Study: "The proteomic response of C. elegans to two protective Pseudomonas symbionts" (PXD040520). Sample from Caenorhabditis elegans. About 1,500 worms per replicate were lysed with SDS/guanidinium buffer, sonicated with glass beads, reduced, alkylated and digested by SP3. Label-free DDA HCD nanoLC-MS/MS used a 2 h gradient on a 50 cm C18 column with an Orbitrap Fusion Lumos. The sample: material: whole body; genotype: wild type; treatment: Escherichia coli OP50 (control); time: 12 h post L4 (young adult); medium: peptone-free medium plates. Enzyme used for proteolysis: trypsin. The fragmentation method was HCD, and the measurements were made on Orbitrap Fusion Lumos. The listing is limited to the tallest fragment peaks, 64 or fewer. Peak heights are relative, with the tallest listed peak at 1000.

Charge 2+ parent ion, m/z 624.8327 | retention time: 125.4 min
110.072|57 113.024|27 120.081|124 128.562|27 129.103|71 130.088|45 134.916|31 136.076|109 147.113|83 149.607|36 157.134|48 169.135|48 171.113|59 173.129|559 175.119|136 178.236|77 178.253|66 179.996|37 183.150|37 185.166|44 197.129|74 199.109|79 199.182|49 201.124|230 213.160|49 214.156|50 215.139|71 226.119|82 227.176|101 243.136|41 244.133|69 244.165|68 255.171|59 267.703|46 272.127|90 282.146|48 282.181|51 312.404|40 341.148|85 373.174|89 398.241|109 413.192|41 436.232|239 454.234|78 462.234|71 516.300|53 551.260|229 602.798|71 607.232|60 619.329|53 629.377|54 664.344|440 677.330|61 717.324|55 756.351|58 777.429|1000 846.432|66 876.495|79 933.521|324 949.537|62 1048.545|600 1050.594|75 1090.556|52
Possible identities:
1. SLDGVILDFNR - 99%
Calculated mass: 1247.6510 Da; Backbone bonds with an ion: 8 of 10; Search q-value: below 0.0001; Protein match: Periodic tryptophan protein 2 homolog (F55F8.3, P91341); Location: 633-643; Species: Caenorhabditis elegans; Residues the ladder does not order: S1-L2, F9-N10
Fragment ions:
120.081 imm. F
173.129 a2
175.119 y1
185.166 internal VI-CO
199.182 internal IL-CO
201.124 b2
213.160 internal VI
227.176 internal IL
272.127 internal DGV
373.174 b4
436.232 y3
454.234 b5-H2O
551.260 y4
664.344 y5
777.429 y6
876.495 y7
933.521 y8
1048.545 y9